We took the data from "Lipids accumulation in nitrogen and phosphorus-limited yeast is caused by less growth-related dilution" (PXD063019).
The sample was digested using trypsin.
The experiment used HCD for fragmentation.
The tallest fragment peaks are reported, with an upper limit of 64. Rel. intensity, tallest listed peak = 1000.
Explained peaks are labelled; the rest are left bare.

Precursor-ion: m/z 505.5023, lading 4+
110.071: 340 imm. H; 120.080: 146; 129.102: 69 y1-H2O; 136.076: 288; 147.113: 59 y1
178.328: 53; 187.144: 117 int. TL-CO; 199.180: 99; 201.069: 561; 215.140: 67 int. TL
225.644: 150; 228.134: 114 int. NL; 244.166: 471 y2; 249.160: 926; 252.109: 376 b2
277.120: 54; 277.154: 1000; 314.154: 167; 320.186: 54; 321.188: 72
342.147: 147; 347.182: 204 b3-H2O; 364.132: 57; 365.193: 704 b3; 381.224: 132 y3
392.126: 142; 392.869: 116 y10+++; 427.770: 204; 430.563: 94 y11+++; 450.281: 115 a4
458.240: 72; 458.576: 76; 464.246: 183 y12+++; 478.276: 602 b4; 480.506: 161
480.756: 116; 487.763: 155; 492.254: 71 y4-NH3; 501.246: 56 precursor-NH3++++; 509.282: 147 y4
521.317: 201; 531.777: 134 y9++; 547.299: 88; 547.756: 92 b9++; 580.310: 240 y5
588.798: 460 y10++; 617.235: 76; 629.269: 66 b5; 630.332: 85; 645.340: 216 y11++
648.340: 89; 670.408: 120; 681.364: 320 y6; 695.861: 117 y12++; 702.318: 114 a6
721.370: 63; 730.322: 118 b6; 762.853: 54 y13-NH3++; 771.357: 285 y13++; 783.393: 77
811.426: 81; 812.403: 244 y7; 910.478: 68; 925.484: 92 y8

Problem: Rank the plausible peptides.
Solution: HNLIC[Trioxidation]TLNHIMTAQHPK
Estimated confidence: 85%

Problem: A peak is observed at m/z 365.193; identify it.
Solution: m/z 365.193: b3, the first 3 residues (HNL), charge 1+.

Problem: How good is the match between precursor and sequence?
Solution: Compared with the calculated m/z (505.5029), the error amounts to -1.2 ppm.

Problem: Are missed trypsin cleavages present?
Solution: Missed sites: 0.

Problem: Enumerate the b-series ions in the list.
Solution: b2, b3, b4, b5, b6 and b9.